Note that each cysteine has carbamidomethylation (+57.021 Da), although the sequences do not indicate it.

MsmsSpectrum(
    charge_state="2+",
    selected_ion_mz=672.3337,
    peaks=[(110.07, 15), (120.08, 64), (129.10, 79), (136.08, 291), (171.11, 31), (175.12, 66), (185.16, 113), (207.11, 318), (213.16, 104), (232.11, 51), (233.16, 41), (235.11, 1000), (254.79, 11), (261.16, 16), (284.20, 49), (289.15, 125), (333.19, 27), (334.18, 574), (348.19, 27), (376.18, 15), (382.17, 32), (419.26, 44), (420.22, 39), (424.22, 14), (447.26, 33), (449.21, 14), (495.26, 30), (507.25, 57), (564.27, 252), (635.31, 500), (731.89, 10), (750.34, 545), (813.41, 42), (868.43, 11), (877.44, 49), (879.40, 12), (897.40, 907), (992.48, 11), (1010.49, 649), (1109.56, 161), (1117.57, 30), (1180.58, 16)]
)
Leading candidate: YAVLFDAGSSGTR
Confidence: almost certain
Competing matches: none close
Modifications: none | Chemical formula: C59H90N16O20 | Monoisotopic mass: 1342.6517 Da | Precursor error: +0.8 ppm | Intensity explained: 92% | Precursor neutral mass: 1342.653 Da | Order not shown by the fragments: G11-T12
Assigned peaks: 120.08 imm F, 136.08 imm Y, 171.11 int(AV), 175.12 y1, 185.16 int(VL-CO), 207.11 a2, 213.16 int(VL), 233.16 int(LF-CO), 235.11 b2, 261.16 int(LF), 284.20 int(AVL), 333.19 y3, 334.18 b3, 376.18 int(LFD), 419.26 a4, 420.22 y4, 447.26 b4, 449.21 y9 2+, 507.25 y5, 564.27 y6, 635.31 y7, 750.34 y8, 879.40 y9-H2O, 897.40 y9, 992.48 y10-H2O, 1010.49 y10, 1109.56 y11, 1180.58 y12

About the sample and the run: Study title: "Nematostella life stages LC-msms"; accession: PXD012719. The sample originates from Nematostella vectensis. Digestion of the proteins employed trypsin. MS instrument: Q Exactive. Peaks come from MaxQuant's processed lists, in which most multiply charged fragments are given as 1+.